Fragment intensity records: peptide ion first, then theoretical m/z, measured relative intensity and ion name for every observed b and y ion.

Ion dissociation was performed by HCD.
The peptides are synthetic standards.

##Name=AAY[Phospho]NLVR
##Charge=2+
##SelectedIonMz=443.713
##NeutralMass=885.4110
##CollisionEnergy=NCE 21
m/z (Th),rel. int.,Ion
143.081,410,b2
175.119,260,y1
274.187,300,y2
386.111,150,b3
387.271,100,y3
408.194,850,y6 2+
500.154,70,b4
501.314,230,y4
613.238,130,b5
712.307,30,b6
744.344,1000,y5
815.381,170,y6
//

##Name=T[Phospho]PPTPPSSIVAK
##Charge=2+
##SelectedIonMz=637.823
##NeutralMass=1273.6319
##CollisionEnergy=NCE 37
m/z (Th),rel. int.,Ion
147.113,140,y1
218.150,210,y2
317.218,70,y3
351.213,40,y7 2+
399.740,220,y8 2+
430.302,30,y4
450.263,20,y9 2+
498.790,30,y10 2+
517.334,20,y5
547.316,250,y11 2+
604.366,20,y6
701.419,180,y7
798.472,1000,y8
899.520,360,y9
996.572,440,y10
1093.625,30,y11
//

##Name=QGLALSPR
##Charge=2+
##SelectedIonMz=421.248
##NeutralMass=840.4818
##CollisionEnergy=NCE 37
m/z (Th),rel. int.,Ion
175.119,340,y1
186.087,150,b2
272.172,290,y2
299.171,100,b3
359.204,710,y3
472.288,690,y4
543.325,1000,y5
656.409,350,y6
713.430,270,y7
//

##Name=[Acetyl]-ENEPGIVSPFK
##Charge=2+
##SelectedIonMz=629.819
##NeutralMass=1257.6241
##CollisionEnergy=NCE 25
m/z (Th),rel. int.,Ion
147.113,30,y1
286.103,270,b2
391.234,110,y3
415.146,170,b3
422.750,270,y8 2+
478.266,250,y4
544.293,40,y10 2+
569.220,30,b5
577.334,120,y5
682.304,40,b6
690.419,20,y6
747.440,80,y7
781.373,10,b7
844.493,1000,y8
973.535,30,y9
1087.578,40,y10
//

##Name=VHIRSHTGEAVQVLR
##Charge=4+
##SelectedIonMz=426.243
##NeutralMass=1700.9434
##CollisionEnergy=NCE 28
m/z (Th),rel. int.,Ion
175.119,120,y1
237.135,70,b2
258.169,10,y4 2+
288.203,150,y2
339.846,30,b9 3+
350.219,20,b3
363.525,30,b10 3+
365.709,20,b6 2+
387.271,360,y3
416.233,50,b7 2+
444.744,50,b8 2+
509.265,640,b9 2+
515.330,460,y4
544.783,1000,b10 2+
594.318,110,b11 2+
614.398,10,y5
658.347,30,b12 2+
730.411,40,b6
//